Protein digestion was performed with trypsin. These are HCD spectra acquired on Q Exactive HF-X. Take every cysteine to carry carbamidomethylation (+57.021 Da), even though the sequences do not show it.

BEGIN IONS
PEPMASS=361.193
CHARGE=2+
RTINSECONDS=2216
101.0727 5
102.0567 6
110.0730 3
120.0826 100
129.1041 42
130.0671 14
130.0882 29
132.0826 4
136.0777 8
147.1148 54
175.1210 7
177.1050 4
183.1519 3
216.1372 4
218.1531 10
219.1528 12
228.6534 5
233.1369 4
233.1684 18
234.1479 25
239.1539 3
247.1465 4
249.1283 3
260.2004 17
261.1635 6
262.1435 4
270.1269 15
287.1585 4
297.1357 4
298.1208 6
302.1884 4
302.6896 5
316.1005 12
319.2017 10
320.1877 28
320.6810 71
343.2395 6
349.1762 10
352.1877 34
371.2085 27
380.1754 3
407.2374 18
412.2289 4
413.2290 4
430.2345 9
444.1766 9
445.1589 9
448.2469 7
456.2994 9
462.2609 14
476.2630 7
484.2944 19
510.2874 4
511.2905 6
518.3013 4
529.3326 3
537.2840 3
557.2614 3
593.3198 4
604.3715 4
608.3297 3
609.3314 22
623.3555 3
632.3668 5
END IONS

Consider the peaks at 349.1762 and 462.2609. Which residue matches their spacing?
Observed difference: 113.0847. Matching residue: leucine or isoleucine (L/I). Residue mass: 113.0841.

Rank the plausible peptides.
* TSALSDK	90%

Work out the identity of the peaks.
y1 147.11 | y2 262.14 | y3 349.18 | y4 462.26 | y1-NH3 130.09 | b6-H2O 557.26 | p-H2O^2+ 352.19